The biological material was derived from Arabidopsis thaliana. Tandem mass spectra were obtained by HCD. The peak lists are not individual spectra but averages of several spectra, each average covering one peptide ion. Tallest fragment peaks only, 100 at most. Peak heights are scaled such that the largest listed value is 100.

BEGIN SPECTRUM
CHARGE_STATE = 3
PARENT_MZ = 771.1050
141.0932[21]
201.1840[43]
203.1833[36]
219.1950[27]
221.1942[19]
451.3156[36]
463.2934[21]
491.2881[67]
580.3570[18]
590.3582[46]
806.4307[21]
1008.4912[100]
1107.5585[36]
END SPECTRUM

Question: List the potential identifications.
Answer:
1) (itraq8)-WVTDSDVIVGILEEK(itraq8): 99%

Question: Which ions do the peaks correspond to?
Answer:
- 1008.4912: b6
- 491.2881: b1
- 590.3582: b2
- 1107.5585: b7
- 451.3156: y1
- 806.4307: b4
- 463.2934: a1
- 580.3570: y2

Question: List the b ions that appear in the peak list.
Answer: b1, b2, b4, b6 and b7.

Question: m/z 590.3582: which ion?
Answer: m/z 590.3582 represents b2, namely the first 2 residues (WV), charge 1+.

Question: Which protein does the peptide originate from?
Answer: Glutathione S-transferase DHAR1, mitochondrial (DHAR1, Q9FWR4), residues 69 to 83.